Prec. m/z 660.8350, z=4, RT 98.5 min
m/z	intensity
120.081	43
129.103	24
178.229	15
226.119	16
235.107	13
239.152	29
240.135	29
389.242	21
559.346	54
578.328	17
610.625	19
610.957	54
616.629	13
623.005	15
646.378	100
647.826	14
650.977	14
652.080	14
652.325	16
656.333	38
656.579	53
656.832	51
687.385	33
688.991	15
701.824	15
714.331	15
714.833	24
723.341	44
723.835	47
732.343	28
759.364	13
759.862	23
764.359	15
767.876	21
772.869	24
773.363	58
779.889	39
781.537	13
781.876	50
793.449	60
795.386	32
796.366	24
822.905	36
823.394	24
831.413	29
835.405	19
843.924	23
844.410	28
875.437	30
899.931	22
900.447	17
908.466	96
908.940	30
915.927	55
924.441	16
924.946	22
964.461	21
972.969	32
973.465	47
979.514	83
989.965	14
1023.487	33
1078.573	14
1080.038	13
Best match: QKPQITEEQLETVVADFSGLLEK and a calcium ion in place of two protons (+37.947 Da), position not fixed by the fragments
Confidence: high
Ions assigned: 120.08 imm F, 129.10 y1-H2O, 226.12 int(PQ), 235.11 int(FS), 239.15 b2-H2O, 240.14 b2-NH3, 389.24 y3, 559.35 y5, 578.33 b5-NH3, 646.38 y6, 656.33 precursor-H2O^4, 656.58 precursor-NH3^4, 656.83 precursor-NH3^4 iso1, 714.83 y13-NH3^2, 723.34 y13^2, 723.84 b12-NH3^2, 732.34 b12^2, 772.87 b13-H2O^2, 773.36 b13-NH3^2, 779.89 y14^2, 781.88 b13^2, 793.45 y7, 822.91 b14-NH3^2, 831.41 b14^2, 835.41 y15-NH3^2, 843.92 y15^2, 899.93 y16-NH3^2, 908.47 y8, 915.93 b16-NH3^2, 924.44 b16^2, 924.95 b16^2 iso1, 964.46 y17-NH3^2, 972.97 y17^2, 973.47 y17^2 iso1, 979.51 y9, 1023.49 y18^2, 1078.57 y10, 1080.04 y19^2

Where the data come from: Proteins were proteolysed with trypsin. Note that the data were acquired on Orbitrap Fusion Lumos with HCD fragmentation.